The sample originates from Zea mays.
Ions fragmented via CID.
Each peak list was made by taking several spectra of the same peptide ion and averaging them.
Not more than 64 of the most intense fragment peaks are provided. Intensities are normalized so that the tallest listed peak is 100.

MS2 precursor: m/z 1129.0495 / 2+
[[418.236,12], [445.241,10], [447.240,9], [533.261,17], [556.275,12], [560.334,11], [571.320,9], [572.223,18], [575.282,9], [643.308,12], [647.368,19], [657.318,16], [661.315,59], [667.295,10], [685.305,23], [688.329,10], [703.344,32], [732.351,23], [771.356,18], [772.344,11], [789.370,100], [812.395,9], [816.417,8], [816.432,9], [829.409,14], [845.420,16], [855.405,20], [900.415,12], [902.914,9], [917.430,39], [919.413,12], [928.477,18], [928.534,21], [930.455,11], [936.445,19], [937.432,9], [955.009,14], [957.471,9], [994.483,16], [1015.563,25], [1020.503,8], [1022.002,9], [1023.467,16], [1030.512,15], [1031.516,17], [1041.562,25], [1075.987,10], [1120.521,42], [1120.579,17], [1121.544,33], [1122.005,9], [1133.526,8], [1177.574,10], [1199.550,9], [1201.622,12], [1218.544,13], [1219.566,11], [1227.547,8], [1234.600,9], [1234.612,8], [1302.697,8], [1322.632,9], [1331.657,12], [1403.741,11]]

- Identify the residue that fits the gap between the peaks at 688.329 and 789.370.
  For a gap of 101.041, the match is threonine (T), with residue mass 101.048.

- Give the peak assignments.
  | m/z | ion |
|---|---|
| 418.236 | y4+ |
| 533.261 | y5+ +D |
| 661.315 | y7+ +GA |
| 732.351 | y8+ +A |
| 917.430 | y10+ +QG |
| 1030.512 | y11+ +L |
| 1177.574 | y12+ +F |
| 1234.612 | y13+ +G |
| 445.241 | b4+ |
| 688.329 | b6+ +EN |
| 789.370 | b7+ +T |
| 936.445 | b8+ +F |
| 1023.467 | b9+ +S |
| 1227.547 | b11+ +GF |
| 643.308 | y7-H2O+ |
| 900.415 | y10-NH3+ |
| 556.275 | b5-H2O+ |
| 771.356 | b7-H2O+ |
| 772.344 | b7-NH3+ |
| 919.413 | b8-NH3+ |
| 1322.632 | b12-H2O+ |
| 1199.550 | a11+ |
| 1120.521 | precursor-NH3++ |
| 1031.516 | y11+ iso1 |

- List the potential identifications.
  MSLLENTFSGFLQGAGADTAAR, 0.99

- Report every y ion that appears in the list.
  y4, y5, y7, y8, y10, y11, y12 and y13.